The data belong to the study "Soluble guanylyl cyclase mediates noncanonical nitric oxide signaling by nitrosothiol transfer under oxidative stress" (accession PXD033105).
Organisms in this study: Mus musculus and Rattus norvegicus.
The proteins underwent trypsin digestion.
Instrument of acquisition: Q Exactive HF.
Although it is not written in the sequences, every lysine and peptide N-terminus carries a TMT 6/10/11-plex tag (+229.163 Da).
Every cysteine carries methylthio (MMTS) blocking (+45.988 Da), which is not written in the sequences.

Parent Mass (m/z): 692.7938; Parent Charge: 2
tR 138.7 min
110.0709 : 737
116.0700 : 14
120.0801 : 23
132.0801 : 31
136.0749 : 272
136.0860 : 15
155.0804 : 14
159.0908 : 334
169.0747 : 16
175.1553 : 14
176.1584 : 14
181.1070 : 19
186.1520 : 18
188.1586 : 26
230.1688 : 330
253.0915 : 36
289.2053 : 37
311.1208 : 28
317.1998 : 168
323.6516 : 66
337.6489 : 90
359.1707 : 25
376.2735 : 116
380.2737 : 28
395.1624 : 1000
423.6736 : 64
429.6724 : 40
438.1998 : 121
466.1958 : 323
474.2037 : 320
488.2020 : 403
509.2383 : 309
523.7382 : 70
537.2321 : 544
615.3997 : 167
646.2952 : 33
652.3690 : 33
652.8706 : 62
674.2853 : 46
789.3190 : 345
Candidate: SCAHDWVYE [near certain, 99%]
Calculated monoisotopic mass: 1383.5790 Da | Mass error: -4.3 ppm | Matched intensity: 81% | Cleavages seen: 7 of 8 | Neutral mass: 1383.573 Da | Stretches of unproven order: Y8-E9
Annotation: 110.0709 [Imm-H] | 136.0749 [Imm-Y] | 159.0908 [Imm-W] | 230.1688 [whole tag] | 253.0915 [internal HD] | 289.2053 [a1] | 311.1208 [y2] | 317.1998 [b1] | 337.6489 [b4 2+] | 395.1624 [b5 2+] | 438.1998 [a2] | 466.1958 [b2] | 488.2020 [b6 2+] | 509.2383 [a3] | 537.2321 [b3] | 646.2952 [a4] | 674.2853 [b4] | 789.3190 [b5]